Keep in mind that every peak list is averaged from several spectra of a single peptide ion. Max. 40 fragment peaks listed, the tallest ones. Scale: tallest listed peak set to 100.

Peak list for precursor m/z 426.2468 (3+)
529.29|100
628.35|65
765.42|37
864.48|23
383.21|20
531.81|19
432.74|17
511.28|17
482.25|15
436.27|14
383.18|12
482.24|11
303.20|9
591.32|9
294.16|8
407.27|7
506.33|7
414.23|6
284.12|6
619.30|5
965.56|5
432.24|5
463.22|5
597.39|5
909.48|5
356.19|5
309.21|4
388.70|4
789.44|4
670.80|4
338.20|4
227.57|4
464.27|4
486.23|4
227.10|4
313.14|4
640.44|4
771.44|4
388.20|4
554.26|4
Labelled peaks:
* 303.20 = y3 +GVK
* 432.24 = y4 +E
* 529.29 = y5 +P
* 628.35 = y6 +V
* 765.42 = y7 +H
* 383.21 = y7++
* 864.48 = y8 +V
* 432.74 = y8++
* 531.81 = y10++ +VV
* 414.23 = y4-H2O
* 511.28 = y5-H2O
* 227.10 = int PE
* 284.12 = int PEG
* 463.22 = int HVPE
Interpretation: DVVVVHVPEGVK
Confidence in the match: near certain
Modifications: none; Chemical formula: C58H97N15O17; Explained intensity: 68%; Backbone bonds with an ion: 7 of 11

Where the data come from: Taxon: Zea mays. Fragmentation was done with CID.